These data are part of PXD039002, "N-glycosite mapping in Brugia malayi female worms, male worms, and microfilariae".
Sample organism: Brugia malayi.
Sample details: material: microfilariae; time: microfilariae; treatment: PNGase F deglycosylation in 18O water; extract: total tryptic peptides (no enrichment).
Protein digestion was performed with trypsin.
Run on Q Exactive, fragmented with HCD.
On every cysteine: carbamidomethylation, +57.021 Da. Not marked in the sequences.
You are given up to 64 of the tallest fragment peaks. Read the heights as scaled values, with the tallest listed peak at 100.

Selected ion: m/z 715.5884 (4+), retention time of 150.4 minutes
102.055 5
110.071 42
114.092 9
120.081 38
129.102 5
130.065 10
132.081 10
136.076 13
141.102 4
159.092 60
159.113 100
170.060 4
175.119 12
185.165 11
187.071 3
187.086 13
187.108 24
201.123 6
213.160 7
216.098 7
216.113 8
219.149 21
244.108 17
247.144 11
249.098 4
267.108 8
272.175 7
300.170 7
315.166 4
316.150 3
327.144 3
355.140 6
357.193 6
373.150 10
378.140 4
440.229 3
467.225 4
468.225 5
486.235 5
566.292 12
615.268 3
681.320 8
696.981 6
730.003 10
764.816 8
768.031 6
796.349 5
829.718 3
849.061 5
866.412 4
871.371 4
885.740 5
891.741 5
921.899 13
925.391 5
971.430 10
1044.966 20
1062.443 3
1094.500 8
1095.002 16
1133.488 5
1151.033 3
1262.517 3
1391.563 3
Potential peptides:
  SVEGWIVFVTNVHEEAHEDDVYER	99%
PTMs: none | Molecular formula: C127H183N33O43 | Theoretical neutral mass: 2858.3148 Da | Precursor mass error: +3.4 ppm | Matched intensity: 87% | Bonds covered: 20 of 23 | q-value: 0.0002 | Protein's organism: Brugia malayi | Measured neutral mass: 2858.324 Da
Identified fragments:
102.055 5 imm. E
110.071 42 imm. H
114.092 9 n/a
120.081 38 imm. F
129.102 5 n/a
130.065 10 n/a
132.081 10 n/a
136.076 13 imm. Y
141.102 4 n/a
159.092 60 imm. W
159.113 100 a2
170.060 4 n/a
175.119 12 y1
185.165 11 internal IV-CO
187.071 3 internal EG
187.086 13 n/a
187.108 24 b2
201.123 6 internal VT
213.160 7 internal IV
216.098 7 internal TN
216.113 8 internal GW-CO
219.149 21 internal VF-CO
244.108 17 internal GW
247.144 11 internal VF
249.098 4 internal HE-H2O
267.108 8 internal HE
272.175 7 internal WI-CO
300.170 7 internal WI
315.166 4 internal VTN
316.150 3 b3
327.144 3 n/a
355.140 6 internal EGW-H2O
357.193 6 internal GWI
373.150 10 internal EGW
378.140 4 n/a
440.229 3 n/a
467.225 4 y3
468.225 5 n/a
486.235 5 internal EGWI
566.292 12 y4
615.268 3 n/a
681.320 8 y5
696.981 6 y17+++
730.003 10 y18+++
764.816 8 y12++
768.031 6 n/a
796.349 5 y6
829.718 3 y20+++
849.061 5 n/a
866.412 4 n/a
871.371 4 y14++
885.740 5 n/a
891.741 5 y22+++
921.899 13 y15++
925.391 5 y7
971.430 10 y16++
1044.966 20 y17++
1062.443 3 y8
1094.500 8 y18++
1095.002 16 y18++ isotope
1133.488 5 y9
1151.033 3 y19++
1262.517 3 y10
1391.563 3 y11